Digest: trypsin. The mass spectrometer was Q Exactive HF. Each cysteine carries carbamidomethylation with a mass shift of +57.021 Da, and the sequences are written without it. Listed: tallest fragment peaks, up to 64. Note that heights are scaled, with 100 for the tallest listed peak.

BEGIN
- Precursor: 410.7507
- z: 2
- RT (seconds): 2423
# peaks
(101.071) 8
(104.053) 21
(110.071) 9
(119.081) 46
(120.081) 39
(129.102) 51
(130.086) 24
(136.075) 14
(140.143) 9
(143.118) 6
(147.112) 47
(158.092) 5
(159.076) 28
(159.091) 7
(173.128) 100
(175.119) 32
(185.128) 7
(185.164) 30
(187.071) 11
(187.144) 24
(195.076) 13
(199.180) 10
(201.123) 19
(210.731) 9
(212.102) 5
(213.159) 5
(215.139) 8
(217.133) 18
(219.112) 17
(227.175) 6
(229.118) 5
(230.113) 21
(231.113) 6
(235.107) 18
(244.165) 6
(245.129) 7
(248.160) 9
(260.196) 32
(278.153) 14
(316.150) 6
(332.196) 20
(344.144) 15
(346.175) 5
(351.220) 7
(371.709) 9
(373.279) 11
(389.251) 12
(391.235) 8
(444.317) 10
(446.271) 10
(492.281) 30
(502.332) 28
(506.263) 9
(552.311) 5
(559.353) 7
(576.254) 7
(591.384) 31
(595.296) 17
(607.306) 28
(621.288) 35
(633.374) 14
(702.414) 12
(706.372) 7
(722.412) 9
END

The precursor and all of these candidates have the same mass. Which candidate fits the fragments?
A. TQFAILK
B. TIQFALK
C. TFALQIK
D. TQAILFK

(A)
Ion matches (b and y): 6 for A, 3 for B, 2 for C and 3 for D.

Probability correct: 99%
Assigned peaks: y1+ at 147.112 | y2+ at 260.196 | y3+ at 373.279 | y4+ at 444.317 | y5+ at 591.384 | b2+ at 230.113 | y1-H2O+ at 129.102 | y1-NH3+ at 130.086 | y6-NH3+ at 702.414 | b2-H2O+ at 212.102 | int FAI at 332.196 | imm. Q at 101.071 | imm. F at 120.081